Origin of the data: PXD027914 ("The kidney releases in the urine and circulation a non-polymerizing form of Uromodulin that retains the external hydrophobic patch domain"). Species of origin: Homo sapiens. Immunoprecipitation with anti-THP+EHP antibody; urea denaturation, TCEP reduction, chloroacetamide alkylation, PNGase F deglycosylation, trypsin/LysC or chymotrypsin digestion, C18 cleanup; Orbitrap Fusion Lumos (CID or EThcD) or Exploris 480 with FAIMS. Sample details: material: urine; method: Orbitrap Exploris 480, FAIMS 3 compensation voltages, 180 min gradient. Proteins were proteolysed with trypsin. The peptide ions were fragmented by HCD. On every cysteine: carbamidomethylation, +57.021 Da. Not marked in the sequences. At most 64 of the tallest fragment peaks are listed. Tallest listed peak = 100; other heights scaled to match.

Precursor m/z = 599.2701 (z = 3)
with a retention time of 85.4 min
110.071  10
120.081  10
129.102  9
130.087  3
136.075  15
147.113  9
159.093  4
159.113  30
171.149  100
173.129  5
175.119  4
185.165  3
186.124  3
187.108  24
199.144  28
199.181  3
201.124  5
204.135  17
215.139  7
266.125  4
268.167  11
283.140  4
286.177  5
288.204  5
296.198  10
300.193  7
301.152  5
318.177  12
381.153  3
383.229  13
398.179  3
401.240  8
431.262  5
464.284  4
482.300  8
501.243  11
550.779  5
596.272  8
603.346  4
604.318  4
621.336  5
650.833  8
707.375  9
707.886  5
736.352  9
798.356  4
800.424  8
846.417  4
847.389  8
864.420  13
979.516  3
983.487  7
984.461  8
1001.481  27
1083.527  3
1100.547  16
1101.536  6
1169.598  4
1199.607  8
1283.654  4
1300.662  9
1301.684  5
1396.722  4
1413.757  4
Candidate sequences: {"RVHTGESPHVCGDCGK": "highly likely"}
PTMs: only the fixed ones
Calculated monoisotopic mass: 1794.7890 Da
Error: -0.3 ppm
Intensity explained: 28%
Bonds covered: 5 of 15
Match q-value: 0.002
Source protein: Zinc finger protein 792 (ZNF792, Q3KQV3)
Position in protein: 330-345
Precursor neutral mass: 1794.788 Da
Stretches of unproven order: R1-P8, C11-C14
Marked peaks:
immonium H 110.071
y1-H2O 129.102
y1-NH3 130.087
y1 147.113
y2-H2O 186.124
y2-NH3 187.108
y2 204.135
b9++ 501.243
b10++ 550.779
b8-H2O 846.417
b8-NH3 847.389
b8 864.420
b9-NH3 984.461
b9 1001.481
b10-NH3 1083.527
b10 1100.547